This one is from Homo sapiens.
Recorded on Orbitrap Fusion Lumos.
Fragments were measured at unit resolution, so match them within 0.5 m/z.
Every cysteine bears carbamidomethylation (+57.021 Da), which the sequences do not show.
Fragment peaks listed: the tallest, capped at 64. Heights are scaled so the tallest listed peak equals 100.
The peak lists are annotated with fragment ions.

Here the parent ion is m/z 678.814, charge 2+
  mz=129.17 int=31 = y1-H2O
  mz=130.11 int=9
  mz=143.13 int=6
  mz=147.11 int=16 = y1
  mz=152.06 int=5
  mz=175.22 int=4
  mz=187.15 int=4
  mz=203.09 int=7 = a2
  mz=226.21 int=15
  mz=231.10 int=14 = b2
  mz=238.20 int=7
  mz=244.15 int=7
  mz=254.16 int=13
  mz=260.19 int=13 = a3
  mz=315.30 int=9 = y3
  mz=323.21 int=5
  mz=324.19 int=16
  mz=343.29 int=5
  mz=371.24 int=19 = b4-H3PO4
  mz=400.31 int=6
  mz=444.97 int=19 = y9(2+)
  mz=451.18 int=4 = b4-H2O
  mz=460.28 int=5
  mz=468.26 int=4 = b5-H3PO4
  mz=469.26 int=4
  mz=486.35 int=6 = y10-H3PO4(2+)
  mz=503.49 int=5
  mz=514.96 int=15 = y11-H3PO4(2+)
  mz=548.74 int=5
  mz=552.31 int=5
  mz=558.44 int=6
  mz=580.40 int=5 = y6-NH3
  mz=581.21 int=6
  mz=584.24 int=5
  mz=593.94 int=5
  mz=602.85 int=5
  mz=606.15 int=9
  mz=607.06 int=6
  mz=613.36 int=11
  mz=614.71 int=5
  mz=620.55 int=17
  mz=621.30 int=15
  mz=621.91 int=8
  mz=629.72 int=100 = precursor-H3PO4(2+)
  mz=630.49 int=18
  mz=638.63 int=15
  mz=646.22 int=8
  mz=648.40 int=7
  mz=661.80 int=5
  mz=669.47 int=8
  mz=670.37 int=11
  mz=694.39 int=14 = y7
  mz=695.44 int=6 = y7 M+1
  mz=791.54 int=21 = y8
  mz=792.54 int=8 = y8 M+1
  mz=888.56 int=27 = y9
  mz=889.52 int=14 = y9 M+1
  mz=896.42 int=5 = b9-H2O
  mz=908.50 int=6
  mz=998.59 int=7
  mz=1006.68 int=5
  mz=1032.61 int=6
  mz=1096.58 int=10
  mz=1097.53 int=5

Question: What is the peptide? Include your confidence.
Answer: TEGT[Phospho]PPPPGQPAK
Conf.: 0.90
Other contenders: KEHGNRS[Phospho]PSHK - 0.05
Another sequence also explains some of the peaks.

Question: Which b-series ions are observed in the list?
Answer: b2.

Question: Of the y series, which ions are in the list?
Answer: y1, y3, y7, y8 and y9.

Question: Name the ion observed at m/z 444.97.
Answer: m/z 444.97 is y9(2+): the last 9 residues (PPPPGQPAK), charge 2+.

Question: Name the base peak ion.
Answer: The m/z 629.72 peak is precursor-H3PO4(2+), meaning the whole peptide after loss of phosphoric acid.